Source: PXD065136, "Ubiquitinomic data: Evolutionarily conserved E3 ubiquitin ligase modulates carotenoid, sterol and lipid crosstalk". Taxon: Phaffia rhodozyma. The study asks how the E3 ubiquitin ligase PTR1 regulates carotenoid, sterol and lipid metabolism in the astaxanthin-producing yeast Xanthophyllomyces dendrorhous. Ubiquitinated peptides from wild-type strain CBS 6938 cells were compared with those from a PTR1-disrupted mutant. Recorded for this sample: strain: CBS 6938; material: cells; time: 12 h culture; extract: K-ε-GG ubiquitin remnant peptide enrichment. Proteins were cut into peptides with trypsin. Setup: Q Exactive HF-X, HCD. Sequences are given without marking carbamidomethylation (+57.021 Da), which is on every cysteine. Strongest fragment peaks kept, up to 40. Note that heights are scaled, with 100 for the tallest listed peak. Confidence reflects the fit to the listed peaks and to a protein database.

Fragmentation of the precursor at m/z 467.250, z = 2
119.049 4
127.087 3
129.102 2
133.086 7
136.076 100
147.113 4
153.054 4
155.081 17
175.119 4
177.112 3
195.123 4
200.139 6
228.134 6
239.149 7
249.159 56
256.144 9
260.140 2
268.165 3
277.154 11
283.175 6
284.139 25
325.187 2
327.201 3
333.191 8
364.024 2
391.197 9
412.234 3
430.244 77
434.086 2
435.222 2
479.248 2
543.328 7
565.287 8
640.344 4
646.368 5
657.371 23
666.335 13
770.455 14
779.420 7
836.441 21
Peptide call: PGLTGFWR
Chance of being right: 0.99
Not ruled out: n/a
PTMs: none | Elemental formula: C45H64N12O10 | Share of listed intensity explained: 15% | From protein: Phosphoribosylformylglycinamidine synthase (A0A0F7SFA4) | Species: Phaffia rhodozyma | Neutral mass: 932.485 Da | Stretches of unproven order: G5-W7
Peak identities:
119.049 4 ?
127.087 3 a2
129.102 2 ?
133.086 7 ?
136.076 100 ?
147.113 4 ?
153.054 4 ?
155.081 17 b2
175.119 4 y1
177.112 3 ?
195.123 4 ?
200.139 6 ?
228.134 6 ?
239.149 7 ?
249.159 56 ?
256.144 9 ?
260.140 2 ?
268.165 3 b3
277.154 11 ?
283.175 6 ?
284.139 25 ?
325.187 2 ?
327.201 3 ?
333.191 8 ?
364.024 2 ?
391.197 9 ?
412.234 3 ?
430.244 77 ?
434.086 2 ?
435.222 2 ?
479.248 2 ?
543.328 7 ?
565.287 8 y4
640.344 4 ?
646.368 5 ?
657.371 23 ?
666.335 13 y5
770.455 14 ?
779.420 7 y6
836.441 21 y7